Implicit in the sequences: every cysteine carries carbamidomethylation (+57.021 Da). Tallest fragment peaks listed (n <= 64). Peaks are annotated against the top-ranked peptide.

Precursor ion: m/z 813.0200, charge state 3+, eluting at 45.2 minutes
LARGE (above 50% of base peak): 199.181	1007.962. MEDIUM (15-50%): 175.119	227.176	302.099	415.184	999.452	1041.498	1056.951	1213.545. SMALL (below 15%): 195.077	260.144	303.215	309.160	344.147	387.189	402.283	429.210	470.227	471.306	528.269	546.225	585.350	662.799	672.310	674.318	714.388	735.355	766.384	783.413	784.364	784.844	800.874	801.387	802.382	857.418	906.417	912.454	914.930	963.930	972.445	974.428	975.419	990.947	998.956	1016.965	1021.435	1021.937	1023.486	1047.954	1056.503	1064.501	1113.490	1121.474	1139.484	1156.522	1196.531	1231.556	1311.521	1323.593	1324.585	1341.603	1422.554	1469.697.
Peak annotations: 175.119 y1 | 303.215 y2 | 402.283 y3 | 227.176 b2 | 528.269 b5 | 471.306 y4-H3PO4 | 585.350 y5-H3PO4 | 714.388 y6-H3PO4 | 1139.484 y9-H3PO4 | 1311.521 y11-H3PO4 | 1021.435 y17-H3PO4^2+ | 1056.951 y18-H3PO4^2+ | 1113.490 y19-H3PO4^2+ | 199.181 a2 | 302.099 int(ADD) | 344.147 int(DDL) | 415.184 int(IADD) | 429.210 int(KQGD) | 1021.937 y17-H3PO4^2+ isotope
Peptide: IIADDLMKQGDEES[Phospho]ENS[Phospho]VKR
P(correct): 99%
Formula: C93H159N27O43P2S | Calculated mass: 2436.0281 Da | Explained intensity: 41% | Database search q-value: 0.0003 | Organism: Mus musculus | Precursor neutral mass: 2436.038 Da | Order not shown by the fragments: A3-D5, L6-S17

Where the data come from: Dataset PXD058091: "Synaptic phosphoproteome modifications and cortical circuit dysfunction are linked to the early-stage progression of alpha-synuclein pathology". Organism: Mus musculus. Cortex homogenized in ammonium bicarbonate with inhibitors, acetone precipitated, reduced/alkylated (iodoethanol), barocycler trypsin digestion, C18 desalting, PolyMAC phosphopeptide enrichment; nanoLC C18 160-min gradient, Orbitrap Fusion Lumos DDA HCD. Digestion was done with trypsin. These are HCD spectra acquired on Orbitrap Fusion Lumos.